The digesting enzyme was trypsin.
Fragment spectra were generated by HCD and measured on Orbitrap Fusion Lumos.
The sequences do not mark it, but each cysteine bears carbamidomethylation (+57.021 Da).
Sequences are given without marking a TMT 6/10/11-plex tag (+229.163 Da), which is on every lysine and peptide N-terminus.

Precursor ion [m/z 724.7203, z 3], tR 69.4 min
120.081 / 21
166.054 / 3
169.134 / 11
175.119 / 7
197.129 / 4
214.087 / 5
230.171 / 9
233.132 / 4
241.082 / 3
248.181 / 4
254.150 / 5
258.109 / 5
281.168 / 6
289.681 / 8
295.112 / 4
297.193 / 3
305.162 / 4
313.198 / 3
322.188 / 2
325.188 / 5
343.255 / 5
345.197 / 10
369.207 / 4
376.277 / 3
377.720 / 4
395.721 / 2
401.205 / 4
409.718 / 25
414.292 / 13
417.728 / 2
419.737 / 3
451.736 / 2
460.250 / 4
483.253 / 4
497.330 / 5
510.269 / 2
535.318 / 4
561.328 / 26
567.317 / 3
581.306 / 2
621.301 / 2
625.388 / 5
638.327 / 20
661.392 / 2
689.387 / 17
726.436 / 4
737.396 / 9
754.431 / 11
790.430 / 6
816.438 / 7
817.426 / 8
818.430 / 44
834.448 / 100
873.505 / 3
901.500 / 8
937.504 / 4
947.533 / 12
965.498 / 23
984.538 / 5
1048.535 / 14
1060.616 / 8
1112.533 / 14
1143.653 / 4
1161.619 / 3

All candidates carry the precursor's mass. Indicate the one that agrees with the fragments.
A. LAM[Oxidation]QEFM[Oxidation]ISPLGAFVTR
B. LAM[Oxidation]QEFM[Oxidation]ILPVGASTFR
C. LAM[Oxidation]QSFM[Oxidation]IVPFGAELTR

B
Count the b and y ions that match: 10 for A, 17 for B and 5 for C.

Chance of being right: 99%
Labelled peaks:
175.119  y1
322.188  y2
510.269  y4
581.306  y5
638.327  y6
737.396  y7
834.448  y8
417.728  y8^2
947.533  y9
1060.616  y10
343.255  b1
414.292  b2
561.328  b3
689.387  b4
818.430  b5
965.498  b6
1112.533  b7
305.162  y2-NH3
621.301  y6-NH3
816.438  y8-H2O
817.426  y8-NH3
1143.653  y11-CH4SO
497.330  b3-CH4SO
625.388  b4-CH4SO
754.431  b5-CH4SO
901.500  b6-CH4SO
1048.535  b7-CH4SO
1161.619  b8-CH4SO
661.392  a4
790.430  a5
937.504  a6
169.134  internal-PV-CO
197.129  internal-PV
254.150  internal-PVG
258.109  internal-QE
295.112  internal-FM[Oxidation]
325.188  internal-PVGA
120.081  imm(F)
230.171  intact tag